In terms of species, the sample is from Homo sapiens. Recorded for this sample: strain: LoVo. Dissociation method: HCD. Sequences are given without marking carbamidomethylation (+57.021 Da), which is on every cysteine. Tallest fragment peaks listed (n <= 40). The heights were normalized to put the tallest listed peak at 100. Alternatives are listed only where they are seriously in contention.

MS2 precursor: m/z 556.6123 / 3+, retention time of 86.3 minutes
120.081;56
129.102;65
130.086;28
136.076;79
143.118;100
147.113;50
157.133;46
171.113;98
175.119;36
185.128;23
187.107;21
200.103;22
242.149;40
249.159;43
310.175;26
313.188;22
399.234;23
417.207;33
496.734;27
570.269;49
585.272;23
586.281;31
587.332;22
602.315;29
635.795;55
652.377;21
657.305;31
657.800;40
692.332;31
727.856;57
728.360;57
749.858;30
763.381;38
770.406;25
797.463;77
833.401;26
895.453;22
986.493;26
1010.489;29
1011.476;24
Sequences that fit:
- [Carbamyl]-VAAITSACHKYFEK [confident]
Mods: carbamylation on the N-terminus
Chemical formula: C74H114N20O22S
Mass error: +0.8 ppm
Protein: Protein S100-P (S100P, P25815)
Observed mass: 1666.815 Da
Stretches of unproven order: S6-A7, C8-K10, Y11-E13
Peak identities: imm. Y at 136.076 | y1-H2O at 129.102 | y12++ 13C at 728.360 | y12++ at 727.856 | imm. F at 120.081 | y10++ at 635.795 | y1 at 147.113 | y13++ at 763.381 | y11++ at 692.332 | y4 at 586.281 | y1-NH3 at 130.086 | y7 at 1011.476 | y9++ at 585.272